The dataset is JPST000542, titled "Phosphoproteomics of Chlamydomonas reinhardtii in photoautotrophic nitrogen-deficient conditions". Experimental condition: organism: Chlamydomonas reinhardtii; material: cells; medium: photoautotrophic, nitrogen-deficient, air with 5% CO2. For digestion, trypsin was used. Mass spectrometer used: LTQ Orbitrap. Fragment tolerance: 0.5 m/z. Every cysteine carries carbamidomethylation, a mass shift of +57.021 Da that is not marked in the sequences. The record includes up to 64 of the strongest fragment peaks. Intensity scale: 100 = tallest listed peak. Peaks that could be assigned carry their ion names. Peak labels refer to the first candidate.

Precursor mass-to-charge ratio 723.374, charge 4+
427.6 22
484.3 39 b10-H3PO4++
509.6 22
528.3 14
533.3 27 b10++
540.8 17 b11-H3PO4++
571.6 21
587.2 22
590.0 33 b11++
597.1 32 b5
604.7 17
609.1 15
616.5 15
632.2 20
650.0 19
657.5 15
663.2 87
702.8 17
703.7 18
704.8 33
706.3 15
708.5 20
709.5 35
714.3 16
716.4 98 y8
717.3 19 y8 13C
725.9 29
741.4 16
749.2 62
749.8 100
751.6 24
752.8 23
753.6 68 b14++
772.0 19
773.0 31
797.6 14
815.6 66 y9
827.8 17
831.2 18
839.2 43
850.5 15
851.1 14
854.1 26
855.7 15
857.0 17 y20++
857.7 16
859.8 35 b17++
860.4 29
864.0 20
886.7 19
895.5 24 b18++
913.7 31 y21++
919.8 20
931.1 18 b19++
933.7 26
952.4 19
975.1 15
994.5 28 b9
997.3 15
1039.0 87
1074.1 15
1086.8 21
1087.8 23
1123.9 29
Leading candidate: RTAS[Phospho]TVGQLALQQAAAAAASGAVAPATASAK
Confidence: 0.45
Close rivals: RT[Phospho]ASTVGQLALQQAAAAAASGAVAPATASAK [0.25]; RTAST[Phospho]VGQLALQQAAAAAASGAVAPATASAK [0.25]
Localization is not certain.
Precursor neutral mass: 2889.467 Da